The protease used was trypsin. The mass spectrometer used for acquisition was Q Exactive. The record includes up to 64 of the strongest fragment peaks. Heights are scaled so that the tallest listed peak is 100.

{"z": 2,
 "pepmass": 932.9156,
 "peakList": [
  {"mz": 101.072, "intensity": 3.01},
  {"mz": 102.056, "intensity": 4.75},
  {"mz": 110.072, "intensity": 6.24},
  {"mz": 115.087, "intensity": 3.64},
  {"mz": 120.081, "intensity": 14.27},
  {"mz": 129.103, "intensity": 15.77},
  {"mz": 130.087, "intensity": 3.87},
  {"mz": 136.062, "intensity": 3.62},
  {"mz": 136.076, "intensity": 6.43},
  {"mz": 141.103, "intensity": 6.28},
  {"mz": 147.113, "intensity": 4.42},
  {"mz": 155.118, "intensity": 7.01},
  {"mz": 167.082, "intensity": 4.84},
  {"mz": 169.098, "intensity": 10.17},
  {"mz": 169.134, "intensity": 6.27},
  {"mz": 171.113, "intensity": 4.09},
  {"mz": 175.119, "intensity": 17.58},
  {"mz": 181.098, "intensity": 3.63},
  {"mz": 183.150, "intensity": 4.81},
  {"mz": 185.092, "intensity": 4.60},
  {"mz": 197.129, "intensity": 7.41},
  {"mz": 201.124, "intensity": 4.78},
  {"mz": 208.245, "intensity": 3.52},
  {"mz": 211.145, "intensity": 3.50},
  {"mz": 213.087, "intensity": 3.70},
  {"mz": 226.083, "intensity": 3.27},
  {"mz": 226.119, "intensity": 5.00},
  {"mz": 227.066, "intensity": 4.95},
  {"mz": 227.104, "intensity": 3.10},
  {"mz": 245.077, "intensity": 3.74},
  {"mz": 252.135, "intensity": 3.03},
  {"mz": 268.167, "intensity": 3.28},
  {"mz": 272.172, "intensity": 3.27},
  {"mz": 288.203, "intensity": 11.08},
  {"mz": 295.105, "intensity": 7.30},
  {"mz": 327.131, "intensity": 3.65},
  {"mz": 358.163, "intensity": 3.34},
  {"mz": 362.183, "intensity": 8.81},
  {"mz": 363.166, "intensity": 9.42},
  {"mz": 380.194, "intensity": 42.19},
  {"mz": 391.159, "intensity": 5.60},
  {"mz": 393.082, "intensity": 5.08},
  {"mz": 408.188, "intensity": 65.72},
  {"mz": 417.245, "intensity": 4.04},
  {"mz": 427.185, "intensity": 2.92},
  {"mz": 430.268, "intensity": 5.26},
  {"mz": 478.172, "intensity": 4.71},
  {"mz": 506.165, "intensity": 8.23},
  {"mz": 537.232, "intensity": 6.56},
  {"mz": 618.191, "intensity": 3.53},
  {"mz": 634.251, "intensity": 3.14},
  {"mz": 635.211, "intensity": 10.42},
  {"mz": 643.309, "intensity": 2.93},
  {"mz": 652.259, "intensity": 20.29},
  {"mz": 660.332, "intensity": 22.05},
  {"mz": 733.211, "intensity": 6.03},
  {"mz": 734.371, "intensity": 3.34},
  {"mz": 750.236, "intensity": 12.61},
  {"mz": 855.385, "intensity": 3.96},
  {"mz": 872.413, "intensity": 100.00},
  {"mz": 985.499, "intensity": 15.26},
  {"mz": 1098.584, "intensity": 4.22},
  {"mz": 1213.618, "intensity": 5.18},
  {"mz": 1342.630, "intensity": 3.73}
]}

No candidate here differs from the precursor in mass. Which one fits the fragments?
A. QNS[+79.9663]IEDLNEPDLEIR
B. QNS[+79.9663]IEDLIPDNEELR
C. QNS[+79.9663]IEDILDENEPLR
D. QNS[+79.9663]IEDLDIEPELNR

Result: B, QNS[+79.9663]IEDLIPDNEELR. The matched b and y ions number 7 for A, 9 for B, 7 for C and 5 for D.

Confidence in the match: confident, 99%
Ions assigned: 872.413: y7; 660.332: y5; 175.119: y1; 985.499: y8; 750.236: b6-NH3; 288.203: y2; 635.211: b5-NH3; 506.165: b4-NH3; 1213.618: y10; 393.082: b3-NH3; 102.056: immonium E; 1098.584: y9; 417.245: y3; 855.385: y7-NH3; 1342.630: y11; 327.131: int. PDN; 358.163: int. IED; 226.083: b2-NH3; 101.072: a1; 643.309: y5-NH3